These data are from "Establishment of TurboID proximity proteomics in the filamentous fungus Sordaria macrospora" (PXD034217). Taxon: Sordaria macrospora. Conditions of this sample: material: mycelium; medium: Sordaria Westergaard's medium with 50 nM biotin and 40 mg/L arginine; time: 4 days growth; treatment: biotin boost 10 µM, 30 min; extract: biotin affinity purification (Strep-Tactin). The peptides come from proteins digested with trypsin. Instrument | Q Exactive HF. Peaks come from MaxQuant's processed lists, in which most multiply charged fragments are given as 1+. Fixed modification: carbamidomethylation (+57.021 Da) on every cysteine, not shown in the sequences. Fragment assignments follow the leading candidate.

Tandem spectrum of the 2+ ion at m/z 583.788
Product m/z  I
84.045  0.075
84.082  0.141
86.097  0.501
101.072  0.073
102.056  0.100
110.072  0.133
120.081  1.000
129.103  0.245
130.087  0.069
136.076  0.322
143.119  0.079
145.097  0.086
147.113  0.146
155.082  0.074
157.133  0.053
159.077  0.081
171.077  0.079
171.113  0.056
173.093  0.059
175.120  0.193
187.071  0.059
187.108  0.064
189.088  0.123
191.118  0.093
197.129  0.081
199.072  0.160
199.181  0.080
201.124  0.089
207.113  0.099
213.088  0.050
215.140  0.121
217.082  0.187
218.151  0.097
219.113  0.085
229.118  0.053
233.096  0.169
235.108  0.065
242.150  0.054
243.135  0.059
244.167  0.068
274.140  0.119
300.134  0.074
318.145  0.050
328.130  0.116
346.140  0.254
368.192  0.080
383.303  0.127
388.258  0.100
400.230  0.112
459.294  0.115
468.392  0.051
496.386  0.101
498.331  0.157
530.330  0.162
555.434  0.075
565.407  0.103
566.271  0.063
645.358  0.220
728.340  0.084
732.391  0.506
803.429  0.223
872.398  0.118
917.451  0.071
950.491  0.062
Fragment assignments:
* 147.113 = y1 +K
* 218.151 = y2 +A
* 388.258 = y4 +GL
* 459.294 = y5 +A
* 530.330 = y6 +A
* 645.358 = y7 +N[+0.9840]
* 732.391 = y8 +S
* 803.429 = y9 +A
* 950.491 = y10 +F
* 217.082 = b2 +ES
* 129.103 = y1-H2O
* 130.087 = y1-NH3
* 201.124 = y2-NH3
* 199.072 = b2-H2O
* 346.140 = b3-H2O
* 102.056 = a1
* 189.088 = a2
* 143.119 = internal GL-CO
* 159.077 = internal AS
* 171.113 = internal GL
* 187.071 = internal N[+0.9840]A
* 191.118 = internal FA-CO
* 207.113 = internal SF-CO
* 219.113 = internal FA
* 235.108 = internal SF
* 242.150 = internal AGL
* 84.045 = immonium E-H2O
* 84.082 = immonium K-NH3
* 86.097 = immonium L/I
* 120.081 = immonium F
Best hit: ESFASN[+0.9840]AAGLAK
Certainty: 0.99
Formula: C50H79N13O19
Cleavages seen: 9 of 11
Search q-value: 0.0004
Protein match: Glutamine synthetase (SMACR_09041, A0A8S8ZJC2)
Species: Sordaria macrospora
Residues whose order the peaks leave open: E1-S2, G9-L10